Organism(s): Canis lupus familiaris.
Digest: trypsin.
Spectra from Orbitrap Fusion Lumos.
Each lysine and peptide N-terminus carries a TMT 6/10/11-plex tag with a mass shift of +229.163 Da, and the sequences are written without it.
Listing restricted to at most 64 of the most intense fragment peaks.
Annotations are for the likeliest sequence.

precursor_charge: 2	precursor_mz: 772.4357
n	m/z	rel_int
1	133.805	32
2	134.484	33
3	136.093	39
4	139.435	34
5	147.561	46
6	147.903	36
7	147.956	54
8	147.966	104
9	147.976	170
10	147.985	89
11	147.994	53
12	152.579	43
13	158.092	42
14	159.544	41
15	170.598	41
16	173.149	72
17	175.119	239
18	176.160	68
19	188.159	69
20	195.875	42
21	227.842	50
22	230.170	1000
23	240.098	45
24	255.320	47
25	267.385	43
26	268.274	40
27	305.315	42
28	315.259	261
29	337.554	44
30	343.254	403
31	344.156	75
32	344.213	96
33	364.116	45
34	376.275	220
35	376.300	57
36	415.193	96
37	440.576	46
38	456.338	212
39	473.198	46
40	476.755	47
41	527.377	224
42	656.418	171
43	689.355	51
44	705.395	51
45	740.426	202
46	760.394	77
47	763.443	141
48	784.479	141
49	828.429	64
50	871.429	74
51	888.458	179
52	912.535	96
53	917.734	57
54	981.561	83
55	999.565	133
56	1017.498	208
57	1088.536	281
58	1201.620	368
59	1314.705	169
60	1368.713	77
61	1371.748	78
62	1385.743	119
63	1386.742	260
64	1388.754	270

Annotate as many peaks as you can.
y1-NH3: 158.092
y1: 175.119
whole tag: 230.170
a1: 315.259
b1: 343.254
y3-NH3: 344.156
y4-NH3: 415.193
b2: 456.338
b3: 527.377
b4: 656.418
y7: 689.355
y8: 760.394
b5: 784.479
y9-NH3: 871.429
y9: 888.458
b7: 912.535
b8-H2O: 981.561
b8: 999.565
y10: 1017.498
y11: 1088.536
y12: 1201.620

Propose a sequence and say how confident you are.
{"LLAEQAGSLAGER": "secure, 99%"}

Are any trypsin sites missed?
It has none.